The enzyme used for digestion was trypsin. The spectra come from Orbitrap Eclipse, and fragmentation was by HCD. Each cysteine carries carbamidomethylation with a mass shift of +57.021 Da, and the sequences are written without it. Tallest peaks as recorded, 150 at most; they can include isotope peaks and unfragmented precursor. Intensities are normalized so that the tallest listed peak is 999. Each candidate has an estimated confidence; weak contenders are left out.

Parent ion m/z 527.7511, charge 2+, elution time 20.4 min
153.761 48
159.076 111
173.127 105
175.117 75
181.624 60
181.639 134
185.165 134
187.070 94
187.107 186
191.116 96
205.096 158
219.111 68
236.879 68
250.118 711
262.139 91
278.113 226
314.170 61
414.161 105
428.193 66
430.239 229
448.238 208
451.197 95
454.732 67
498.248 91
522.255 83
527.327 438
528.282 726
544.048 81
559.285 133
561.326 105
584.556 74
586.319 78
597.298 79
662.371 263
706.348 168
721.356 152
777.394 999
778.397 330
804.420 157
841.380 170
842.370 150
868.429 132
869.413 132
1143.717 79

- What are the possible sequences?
  YNAFEPASR, 99%

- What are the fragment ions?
  y1 = 175.117, y4 = 430.239, y5 = 559.285, y6 = 706.348, y7 = 777.394, b2 = 278.113, a2 = 250.118, int. AS = 159.076, int. AF-CO = 191.116, int. AF = 219.111, y7 M+1 = 778.397

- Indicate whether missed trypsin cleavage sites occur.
  No, none.

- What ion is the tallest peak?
  That peak, m/z 777.394, is y7: the last 7 residues (AFEPASR), charge 1+.

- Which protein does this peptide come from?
  Cytochrome b-c1 complex subunit 1, mitochondrial (COR1, P07256), residues 288 to 296.